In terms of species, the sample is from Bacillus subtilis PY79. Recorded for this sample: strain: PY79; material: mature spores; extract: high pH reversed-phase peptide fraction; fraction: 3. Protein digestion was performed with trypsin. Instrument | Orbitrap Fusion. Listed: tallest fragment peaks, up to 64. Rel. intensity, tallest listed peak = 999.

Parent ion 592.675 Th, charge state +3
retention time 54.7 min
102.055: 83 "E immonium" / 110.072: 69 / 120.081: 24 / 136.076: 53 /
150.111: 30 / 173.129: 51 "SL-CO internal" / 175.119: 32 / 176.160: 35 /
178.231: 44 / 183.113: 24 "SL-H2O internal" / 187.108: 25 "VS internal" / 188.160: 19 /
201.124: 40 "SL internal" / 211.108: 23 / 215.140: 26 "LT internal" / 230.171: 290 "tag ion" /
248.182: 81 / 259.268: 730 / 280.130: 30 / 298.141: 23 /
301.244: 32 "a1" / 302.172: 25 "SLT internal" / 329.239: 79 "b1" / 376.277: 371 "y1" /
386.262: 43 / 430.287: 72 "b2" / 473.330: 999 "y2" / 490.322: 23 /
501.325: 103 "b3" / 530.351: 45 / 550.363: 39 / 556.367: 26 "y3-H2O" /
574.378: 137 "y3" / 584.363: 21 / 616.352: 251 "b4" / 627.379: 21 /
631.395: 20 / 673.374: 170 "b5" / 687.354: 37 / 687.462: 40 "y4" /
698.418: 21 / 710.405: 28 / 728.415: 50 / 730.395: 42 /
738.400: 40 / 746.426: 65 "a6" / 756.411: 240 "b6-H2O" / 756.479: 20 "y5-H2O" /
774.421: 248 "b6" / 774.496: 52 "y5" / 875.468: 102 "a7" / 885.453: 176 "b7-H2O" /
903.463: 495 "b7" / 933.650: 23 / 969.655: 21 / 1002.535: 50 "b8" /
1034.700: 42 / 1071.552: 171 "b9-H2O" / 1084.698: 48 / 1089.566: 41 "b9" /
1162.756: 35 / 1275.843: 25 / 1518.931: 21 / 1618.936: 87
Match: [+229.1629]-VTADGTEVSLTPK[+229.1629] - secure, 99%
Mods: a TMT 6/10/11-plex tag on the N-terminus and a TMT 6/10/11-plex tag on K13 | Formula: C72[13C]8H136N16[15N]2O26 | Monoisotopic mass: 1775.0082 Da | Explained intensity: 70% | Backbone bonds with an ion: 12 of 12 | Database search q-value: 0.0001 | Organism: Bacillus subtilis